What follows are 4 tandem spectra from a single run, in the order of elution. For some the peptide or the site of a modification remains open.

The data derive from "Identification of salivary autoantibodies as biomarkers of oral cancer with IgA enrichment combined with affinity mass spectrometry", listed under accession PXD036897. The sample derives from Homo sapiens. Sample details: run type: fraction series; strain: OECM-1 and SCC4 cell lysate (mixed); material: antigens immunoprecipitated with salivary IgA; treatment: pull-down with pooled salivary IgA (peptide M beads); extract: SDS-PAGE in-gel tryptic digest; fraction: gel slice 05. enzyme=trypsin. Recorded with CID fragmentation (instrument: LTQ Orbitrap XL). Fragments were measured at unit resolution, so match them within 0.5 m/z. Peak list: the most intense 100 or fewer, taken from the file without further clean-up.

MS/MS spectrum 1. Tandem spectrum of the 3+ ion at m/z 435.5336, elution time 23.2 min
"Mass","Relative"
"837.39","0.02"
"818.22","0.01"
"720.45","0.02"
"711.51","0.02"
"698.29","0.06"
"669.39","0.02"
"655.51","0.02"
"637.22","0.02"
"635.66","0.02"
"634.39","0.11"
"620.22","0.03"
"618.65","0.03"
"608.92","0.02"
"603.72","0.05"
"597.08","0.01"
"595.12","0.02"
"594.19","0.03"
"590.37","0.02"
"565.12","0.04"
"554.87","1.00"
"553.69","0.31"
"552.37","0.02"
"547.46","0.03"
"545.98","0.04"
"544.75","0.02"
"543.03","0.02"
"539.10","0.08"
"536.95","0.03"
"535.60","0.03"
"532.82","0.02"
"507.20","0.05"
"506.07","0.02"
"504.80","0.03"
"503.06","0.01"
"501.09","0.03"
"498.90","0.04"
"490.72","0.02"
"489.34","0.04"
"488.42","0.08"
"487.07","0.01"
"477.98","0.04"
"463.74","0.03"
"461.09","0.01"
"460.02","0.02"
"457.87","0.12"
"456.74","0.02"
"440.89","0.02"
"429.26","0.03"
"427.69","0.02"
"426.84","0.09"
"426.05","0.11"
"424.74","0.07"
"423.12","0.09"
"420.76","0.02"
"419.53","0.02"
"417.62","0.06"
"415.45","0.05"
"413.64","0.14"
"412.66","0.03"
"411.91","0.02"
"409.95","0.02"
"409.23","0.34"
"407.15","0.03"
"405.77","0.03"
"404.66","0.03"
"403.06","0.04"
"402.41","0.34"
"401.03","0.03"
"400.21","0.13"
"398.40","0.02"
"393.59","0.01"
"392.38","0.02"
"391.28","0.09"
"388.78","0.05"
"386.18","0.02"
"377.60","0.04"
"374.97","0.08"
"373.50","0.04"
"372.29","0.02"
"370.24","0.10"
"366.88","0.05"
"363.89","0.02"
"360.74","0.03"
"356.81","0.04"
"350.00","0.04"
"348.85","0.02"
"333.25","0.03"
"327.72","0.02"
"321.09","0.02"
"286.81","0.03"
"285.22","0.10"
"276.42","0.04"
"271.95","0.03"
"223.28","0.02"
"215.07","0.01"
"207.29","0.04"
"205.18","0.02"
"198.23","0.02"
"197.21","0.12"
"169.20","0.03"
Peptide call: VPPPPPC[+47.9847]C[+57.0215]HPR
Match confidence: 90%
Alternatives: n/a
Fragment annotation: 169.20 = a2 | 197.21 = b2 | 285.22 = y4²⁺ | 370.24 = y9³⁺ | 391.28 = b4 | 392.38 = b4 13C | 409.23 = y3 or y6²⁺ | 457.87 = y7²⁺ | 488.42 = b5 | 554.87 = y9²⁺

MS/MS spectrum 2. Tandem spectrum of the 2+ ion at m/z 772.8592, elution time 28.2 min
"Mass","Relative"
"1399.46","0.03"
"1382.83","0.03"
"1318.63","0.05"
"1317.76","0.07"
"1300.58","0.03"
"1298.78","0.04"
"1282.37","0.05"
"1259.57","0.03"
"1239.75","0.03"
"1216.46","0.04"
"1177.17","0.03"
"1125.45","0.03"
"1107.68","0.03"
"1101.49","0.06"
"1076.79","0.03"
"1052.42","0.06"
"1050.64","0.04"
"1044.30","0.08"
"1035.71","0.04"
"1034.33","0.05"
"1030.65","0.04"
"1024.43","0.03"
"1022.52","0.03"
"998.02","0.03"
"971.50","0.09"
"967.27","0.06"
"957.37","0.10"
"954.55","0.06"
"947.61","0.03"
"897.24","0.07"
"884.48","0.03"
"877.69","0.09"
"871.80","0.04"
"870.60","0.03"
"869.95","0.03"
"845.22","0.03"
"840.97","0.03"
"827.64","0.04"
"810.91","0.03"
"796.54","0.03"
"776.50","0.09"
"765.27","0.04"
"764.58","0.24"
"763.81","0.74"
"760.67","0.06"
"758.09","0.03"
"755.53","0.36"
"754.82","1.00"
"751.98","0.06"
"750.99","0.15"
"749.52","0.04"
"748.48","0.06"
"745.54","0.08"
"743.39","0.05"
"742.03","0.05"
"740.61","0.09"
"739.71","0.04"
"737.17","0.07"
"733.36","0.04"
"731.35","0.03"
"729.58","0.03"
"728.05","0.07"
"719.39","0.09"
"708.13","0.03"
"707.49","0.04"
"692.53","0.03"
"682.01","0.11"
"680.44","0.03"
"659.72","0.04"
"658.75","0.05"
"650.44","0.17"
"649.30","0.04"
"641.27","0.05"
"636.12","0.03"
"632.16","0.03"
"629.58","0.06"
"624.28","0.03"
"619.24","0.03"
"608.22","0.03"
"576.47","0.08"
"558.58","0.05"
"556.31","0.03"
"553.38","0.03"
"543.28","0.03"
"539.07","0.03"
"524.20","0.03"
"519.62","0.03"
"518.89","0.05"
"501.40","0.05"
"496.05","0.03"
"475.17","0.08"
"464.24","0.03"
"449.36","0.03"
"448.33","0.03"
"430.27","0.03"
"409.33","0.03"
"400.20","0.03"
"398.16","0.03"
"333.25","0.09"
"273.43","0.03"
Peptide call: no reliable match

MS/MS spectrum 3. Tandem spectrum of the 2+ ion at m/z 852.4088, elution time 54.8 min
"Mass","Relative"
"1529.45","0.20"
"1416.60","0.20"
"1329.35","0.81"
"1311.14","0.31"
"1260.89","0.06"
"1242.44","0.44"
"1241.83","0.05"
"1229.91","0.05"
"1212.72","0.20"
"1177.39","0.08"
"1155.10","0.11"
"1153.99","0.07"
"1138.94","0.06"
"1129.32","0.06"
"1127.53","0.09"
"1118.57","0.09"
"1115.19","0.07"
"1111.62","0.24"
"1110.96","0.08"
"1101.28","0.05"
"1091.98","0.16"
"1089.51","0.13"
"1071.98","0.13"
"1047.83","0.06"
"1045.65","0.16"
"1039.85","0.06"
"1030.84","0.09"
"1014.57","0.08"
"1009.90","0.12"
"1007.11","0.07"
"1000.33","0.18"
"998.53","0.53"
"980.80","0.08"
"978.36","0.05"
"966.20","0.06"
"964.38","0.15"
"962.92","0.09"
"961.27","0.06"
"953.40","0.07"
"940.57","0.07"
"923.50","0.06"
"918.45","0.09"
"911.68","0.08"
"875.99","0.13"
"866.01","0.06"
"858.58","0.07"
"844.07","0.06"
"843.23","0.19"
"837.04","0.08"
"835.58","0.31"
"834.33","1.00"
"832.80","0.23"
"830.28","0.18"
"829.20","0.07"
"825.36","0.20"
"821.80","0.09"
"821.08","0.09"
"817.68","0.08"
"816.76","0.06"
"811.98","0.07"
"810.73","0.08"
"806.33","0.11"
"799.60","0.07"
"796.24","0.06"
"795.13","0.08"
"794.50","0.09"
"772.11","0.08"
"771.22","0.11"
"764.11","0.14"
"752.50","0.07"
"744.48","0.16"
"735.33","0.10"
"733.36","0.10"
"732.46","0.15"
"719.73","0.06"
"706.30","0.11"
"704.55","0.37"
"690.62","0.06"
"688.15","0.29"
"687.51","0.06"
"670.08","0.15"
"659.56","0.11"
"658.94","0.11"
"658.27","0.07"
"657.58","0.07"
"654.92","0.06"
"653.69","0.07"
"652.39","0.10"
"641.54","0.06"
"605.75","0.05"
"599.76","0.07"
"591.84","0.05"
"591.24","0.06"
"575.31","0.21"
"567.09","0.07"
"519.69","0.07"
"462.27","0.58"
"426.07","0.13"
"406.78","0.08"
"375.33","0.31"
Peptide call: none found

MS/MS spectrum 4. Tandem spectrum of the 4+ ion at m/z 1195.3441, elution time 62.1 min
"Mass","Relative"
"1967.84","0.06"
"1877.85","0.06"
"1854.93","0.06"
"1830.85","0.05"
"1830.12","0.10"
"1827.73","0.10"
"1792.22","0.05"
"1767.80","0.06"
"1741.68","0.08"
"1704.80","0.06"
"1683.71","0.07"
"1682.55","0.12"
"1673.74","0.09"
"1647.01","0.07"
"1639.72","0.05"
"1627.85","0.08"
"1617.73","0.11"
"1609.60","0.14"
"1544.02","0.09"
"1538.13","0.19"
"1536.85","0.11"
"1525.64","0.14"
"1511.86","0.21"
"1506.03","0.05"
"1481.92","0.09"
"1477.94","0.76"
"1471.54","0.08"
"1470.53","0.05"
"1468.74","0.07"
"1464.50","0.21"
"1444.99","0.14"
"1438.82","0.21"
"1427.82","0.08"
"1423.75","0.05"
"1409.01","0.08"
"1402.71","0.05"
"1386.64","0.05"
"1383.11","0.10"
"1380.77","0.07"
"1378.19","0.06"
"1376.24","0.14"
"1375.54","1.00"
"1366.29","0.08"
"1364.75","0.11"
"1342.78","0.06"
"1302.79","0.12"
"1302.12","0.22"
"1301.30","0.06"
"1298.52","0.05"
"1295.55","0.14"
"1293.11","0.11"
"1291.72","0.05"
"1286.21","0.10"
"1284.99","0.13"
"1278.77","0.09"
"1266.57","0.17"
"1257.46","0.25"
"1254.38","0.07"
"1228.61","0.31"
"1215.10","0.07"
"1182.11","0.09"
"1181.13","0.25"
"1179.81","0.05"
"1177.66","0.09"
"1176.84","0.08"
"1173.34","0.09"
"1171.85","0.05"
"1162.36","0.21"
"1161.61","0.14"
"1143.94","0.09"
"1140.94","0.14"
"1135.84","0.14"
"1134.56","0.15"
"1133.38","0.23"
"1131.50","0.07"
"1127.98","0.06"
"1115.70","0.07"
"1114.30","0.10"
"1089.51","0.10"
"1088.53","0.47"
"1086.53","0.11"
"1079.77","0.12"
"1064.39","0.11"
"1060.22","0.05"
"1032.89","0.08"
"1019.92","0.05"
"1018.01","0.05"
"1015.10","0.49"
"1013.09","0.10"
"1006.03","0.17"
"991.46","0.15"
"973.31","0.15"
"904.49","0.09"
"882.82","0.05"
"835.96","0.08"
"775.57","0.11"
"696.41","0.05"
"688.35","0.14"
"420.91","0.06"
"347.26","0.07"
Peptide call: VFPLSLC[+57.0215]STQPDGNVVIAC[+57.0215]LVQGFFPQEPLSVTWSESGQGVTAR
Match confidence: 90%
Alternatives: n/a
Fragment annotation: 347.26 = y3 | 688.35 = y7 | 904.49 = y9 or b8 | 973.31 = y10-H2O | 991.46 = y10 | 1015.10 = y19²⁺ | 1088.53 = y20²⁺ | 1133.38 = b10 | 1134.56 = b10 13C | 1177.66 = y11 | 1228.61 = b23²⁺ | 1254.38 = y23²⁺ | 1278.77 = y12 | 1293.11 = b24-H2O²⁺ | 1302.12 = b24²⁺ | 1375.54 = b25²⁺ | 1402.71 = b13 | 1464.50 = y14 | 1792.22 = b33-H2O²⁺ | 1827.73 = b17